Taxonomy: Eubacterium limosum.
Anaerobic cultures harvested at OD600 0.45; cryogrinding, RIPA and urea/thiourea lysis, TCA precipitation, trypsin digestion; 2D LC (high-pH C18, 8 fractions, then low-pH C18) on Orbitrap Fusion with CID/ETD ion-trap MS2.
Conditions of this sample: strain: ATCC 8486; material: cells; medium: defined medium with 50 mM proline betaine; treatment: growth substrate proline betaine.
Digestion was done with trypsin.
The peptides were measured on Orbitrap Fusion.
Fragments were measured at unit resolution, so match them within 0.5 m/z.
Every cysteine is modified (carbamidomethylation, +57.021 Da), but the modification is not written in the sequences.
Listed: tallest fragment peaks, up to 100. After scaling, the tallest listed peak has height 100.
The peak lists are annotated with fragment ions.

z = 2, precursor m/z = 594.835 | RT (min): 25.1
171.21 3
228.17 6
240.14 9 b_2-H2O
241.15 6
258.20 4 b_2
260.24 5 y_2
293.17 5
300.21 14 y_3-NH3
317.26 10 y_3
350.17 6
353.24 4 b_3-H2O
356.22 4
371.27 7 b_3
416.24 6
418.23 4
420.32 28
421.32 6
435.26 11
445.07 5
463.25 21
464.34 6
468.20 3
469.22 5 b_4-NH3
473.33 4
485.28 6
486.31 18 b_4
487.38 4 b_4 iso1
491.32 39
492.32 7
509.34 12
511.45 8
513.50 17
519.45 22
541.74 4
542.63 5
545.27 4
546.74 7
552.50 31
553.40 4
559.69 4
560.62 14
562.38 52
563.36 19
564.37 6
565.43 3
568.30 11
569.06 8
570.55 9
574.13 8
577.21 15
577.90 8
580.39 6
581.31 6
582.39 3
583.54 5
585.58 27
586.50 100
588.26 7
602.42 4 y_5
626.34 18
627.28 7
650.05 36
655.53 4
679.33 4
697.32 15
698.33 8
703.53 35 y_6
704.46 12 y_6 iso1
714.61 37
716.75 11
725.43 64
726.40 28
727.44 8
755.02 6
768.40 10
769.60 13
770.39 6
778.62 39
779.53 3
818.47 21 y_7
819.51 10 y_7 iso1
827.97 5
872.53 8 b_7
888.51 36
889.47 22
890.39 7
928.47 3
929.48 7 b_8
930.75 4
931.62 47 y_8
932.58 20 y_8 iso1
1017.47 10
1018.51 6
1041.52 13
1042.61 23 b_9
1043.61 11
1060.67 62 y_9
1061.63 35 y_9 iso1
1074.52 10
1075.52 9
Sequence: KEIDTWVGLK, firm
Formula: C55H89N13O16
Matched intensity: 25%
Cleavages seen: 8 of 9
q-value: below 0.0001
Order not fixed by the main ion series: W6-V7